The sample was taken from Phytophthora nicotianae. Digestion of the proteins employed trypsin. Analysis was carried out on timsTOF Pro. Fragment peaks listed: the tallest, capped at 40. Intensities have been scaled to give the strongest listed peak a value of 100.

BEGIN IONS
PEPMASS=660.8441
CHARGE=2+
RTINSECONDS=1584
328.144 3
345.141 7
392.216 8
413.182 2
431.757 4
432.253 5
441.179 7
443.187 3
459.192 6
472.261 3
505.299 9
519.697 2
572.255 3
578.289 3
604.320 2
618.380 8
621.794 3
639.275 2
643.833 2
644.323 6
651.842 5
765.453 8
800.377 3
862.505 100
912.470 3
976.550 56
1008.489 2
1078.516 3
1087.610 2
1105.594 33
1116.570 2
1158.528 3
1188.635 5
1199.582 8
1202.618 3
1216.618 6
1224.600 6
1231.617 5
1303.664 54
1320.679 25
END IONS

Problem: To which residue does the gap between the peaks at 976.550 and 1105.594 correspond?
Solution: The two peaks differ by 129.044; this matches glutamate (E), residue mass 129.043.

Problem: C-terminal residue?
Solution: Lysine, K.

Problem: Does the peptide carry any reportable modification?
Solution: No modification to report.

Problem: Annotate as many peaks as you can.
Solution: [(392.216, "y4"), (505.299, "y5 +L"), (618.380, "y6 +L"), (765.453, "y7 +F"), (862.505, "y8 +P"), (431.757, "y8^2"), (976.550, "y9 +N"), (1105.594, "y10 +E"), (345.141, "b3 +NTE"), (1188.635, "y11-H2O"), (441.179, "b4-H2O"), (651.842, "precursor-H2O^2"), (1320.679, "precursor")]

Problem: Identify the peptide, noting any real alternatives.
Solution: NTENPFLLSGTK
P(correct): 0.99

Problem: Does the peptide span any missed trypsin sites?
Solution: None.

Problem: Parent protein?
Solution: Calcium-transporting ATPase (AM587_10007130, A0A0W8DZR8), residues 220 to 231 (not unique: other genes encoding it, 2).